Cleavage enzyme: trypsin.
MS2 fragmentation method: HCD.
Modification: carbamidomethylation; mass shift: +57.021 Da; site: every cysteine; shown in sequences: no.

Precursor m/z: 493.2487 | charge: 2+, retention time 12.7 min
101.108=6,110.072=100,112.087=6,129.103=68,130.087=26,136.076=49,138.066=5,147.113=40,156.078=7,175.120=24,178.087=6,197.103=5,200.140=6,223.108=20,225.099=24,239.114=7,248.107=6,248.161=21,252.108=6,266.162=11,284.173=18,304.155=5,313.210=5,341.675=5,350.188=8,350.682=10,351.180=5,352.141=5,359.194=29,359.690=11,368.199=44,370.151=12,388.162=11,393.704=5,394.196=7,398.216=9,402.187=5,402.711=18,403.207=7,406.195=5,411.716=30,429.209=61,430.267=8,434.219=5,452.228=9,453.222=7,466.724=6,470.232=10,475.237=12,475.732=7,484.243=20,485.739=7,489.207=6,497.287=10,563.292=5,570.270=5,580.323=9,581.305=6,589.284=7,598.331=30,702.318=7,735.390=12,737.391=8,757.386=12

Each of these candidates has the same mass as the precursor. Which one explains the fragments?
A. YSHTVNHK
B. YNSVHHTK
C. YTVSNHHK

The answer is A.

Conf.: near certain
Ions assigned:
immonium K 101.108
immonium H 110.072
y1-H2O 129.103
y1-NH3 130.087
immonium Y 136.076
y1 147.113
int(SH-CO) 197.103
a2 223.108
int(SH) 225.099
int(HT) 239.114
int(NH) 252.108
y2-H2O 266.162
y2 284.173
int(VNH) 351.180
y6-H2O++ 359.194
y6-NH3++ 359.690
y6++ 368.199
b3-H2O 370.151
b3 388.162
y3 398.216
y7-H2O++ 402.711
y7-NH3++ 403.207
y7++ 411.716
int(HTVN) 452.228
p-H2O++ 484.243
b4 489.207
y4 497.287
b5-H2O 570.270
y5-H2O 580.323
y5-NH3 581.305
y5 598.331
b6 702.318
y6 735.390